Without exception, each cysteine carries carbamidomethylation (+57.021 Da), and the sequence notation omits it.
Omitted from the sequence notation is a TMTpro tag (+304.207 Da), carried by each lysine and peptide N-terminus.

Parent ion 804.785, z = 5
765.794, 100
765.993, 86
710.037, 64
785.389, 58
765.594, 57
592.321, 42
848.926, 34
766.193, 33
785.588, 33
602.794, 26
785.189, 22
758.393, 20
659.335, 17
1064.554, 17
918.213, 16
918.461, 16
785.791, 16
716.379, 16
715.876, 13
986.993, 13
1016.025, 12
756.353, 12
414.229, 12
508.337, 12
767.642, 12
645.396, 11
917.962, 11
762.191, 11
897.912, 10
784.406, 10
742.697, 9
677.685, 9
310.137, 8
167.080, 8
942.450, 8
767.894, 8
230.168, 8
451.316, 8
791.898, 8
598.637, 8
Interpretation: TGEPS[+79.9663]PPHDILHEPPDVVS[+79.9663]DDEKDHGK
Probability correct: 0.90
Mods: phosphorylation on S5 and phosphorylation on S19 | Molecular formula: C150[13C]21H268N38[15N]6O62P2 | Theoretical neutral mass: 4018.9173 Da | Bonds covered: 5 of 26 | Protein: RalA-binding protein 1 (RALBP1, Q15311) | Protein positions: 44-70 | Observed mass: 4018.889 Da | Order taken from the database: T1-E3, P4-E13, P14-D24
Annotated peaks:
  451.316 y1
  508.337 y2
  645.396 y3
  742.697 y14(3+)
  592.321 b3
  897.912 b13(2+)
  767.894 y8-17(2+)
  1016.025 y13-98(2+)
  1064.554 y14-98(2+)
  758.393 b5-98
  602.794 b9-98(2+)
  659.335 b10-98(2+)
  715.876 b11-98(2+)
  784.406 b12-98(2+)
  848.926 b13-98(2+)
  785.189 prec-98(5+)
  310.137 internal PPD
  716.379 b11-98(2+) M+1
  785.389 prec-98(5+) M+1
  785.588 prec-98(5+) M+2
  785.791 prec-98(5+) M+3

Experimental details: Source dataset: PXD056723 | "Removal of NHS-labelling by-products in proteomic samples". The study covers Homo sapiens and Bos taurus. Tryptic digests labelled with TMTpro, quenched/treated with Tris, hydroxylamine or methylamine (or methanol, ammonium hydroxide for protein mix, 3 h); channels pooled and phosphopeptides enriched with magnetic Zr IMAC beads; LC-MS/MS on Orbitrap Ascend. Experimental condition: strain: Expi293; material: cell line tryptic peptides; treatment: pooled quench conditions; extract: phosphopeptide enriched (Zr IMAC); pooled channels: Tris, hydroxylamine, methylamine quench. enzyme=trypsin. Measured on Orbitrap Ascend (HCD).